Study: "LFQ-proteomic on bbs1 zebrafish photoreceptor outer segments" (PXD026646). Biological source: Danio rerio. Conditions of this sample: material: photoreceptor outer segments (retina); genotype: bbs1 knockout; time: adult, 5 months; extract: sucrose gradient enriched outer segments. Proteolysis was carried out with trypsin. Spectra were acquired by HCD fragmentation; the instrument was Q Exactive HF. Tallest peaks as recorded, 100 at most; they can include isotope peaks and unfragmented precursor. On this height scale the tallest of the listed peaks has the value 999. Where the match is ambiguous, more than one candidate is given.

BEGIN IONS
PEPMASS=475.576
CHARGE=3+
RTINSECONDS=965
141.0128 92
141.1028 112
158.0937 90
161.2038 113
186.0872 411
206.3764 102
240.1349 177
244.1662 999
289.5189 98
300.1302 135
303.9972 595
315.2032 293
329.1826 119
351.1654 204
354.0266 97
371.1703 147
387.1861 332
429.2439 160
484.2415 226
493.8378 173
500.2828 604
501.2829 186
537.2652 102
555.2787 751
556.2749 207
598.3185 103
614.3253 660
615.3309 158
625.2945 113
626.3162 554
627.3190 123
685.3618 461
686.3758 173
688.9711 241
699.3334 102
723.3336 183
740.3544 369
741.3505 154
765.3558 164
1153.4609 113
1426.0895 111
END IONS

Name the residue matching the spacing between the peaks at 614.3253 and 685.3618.
With a residue mass of 71.0371, alanine (A) matches the gap of 71.0365.

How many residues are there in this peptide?
14 amino acid residues.

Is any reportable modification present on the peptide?
No, none to report.

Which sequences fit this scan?
KEEPAANANANAPK
Conf.: near certain, 99%

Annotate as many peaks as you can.
mz,ion
158.09,int. AN-28
186.09,int. AN
240.13,b(2)-18
244.17,y(2)
300.13,int. NAN
315.20,y(3)
371.17,int. ANAN
387.19,b(3)
429.24,y(4)
484.24,b(4)
500.28,y(5)
501.28,y(5) 13C
537.27,b(5)-18
555.28,b(5)
598.32,a(6)
614.33,y(6)
615.33,y(6) 13C
626.32,b(6)
627.32,b(6) 13C
685.36,y(7)
723.33,b(7)-17
740.35,b(7)

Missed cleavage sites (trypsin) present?
1 missed, following K1.

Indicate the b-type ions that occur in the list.
b3, b4, b5, b6 and b7.